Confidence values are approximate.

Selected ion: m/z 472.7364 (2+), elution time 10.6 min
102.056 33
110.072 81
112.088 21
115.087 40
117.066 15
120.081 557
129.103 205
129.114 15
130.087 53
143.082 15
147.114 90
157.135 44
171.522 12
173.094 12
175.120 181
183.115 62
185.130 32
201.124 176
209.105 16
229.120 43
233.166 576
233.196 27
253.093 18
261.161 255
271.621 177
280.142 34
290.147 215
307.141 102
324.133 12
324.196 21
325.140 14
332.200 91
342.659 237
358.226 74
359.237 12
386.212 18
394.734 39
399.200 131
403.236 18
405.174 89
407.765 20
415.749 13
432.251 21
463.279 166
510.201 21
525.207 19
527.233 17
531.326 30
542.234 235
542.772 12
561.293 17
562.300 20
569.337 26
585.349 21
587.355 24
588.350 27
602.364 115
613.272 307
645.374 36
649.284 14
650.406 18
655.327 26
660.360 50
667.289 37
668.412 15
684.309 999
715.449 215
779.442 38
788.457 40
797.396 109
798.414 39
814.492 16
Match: FLAAHDDR
Assignment confidence: almost certain, 99%
Alternative assignments: n/a
Modifications: none | Formula: C41H61N13O13 | Matched intensity: 71% | Source protein: Uncharacterized protein (C3Y92_11140, A0A4P6HL92) | Order not shown by the fragments: none
Peak identities: 110.072: immonium H; 112.088: immonium R-NH3; 115.087: int(AA-CO); 120.081: immonium F; 129.114: immonium R; 143.082: int(AA); 157.135: int(LA-CO); 175.120: y1; 185.130: int(LA); 209.105: int(AH); 233.166: a2; 253.093: int(HD); 261.161: b2; 271.621: y4(2+); 280.142: int(AAH); 290.147: y2; 307.141: y5(2+); 324.133: int(AHD); 332.200: b3; 342.659: y6(2+); 399.200: y7(2+); 403.236: b4; 405.174: y3; 525.207: y4-NH3; 542.234: y4; 613.272: y5; 655.327: b6; 667.289: y6-NH3; 684.309: y6; 797.396: y7

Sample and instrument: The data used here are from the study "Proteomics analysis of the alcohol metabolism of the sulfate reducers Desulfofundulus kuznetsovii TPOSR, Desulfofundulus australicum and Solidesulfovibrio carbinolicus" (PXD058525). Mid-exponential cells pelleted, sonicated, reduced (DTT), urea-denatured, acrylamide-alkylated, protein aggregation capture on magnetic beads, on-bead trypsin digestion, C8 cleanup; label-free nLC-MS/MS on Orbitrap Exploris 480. Proteins were proteolysed with trypsin. Which instrument and fragmentation? Orbitrap Exploris 480 and HCD.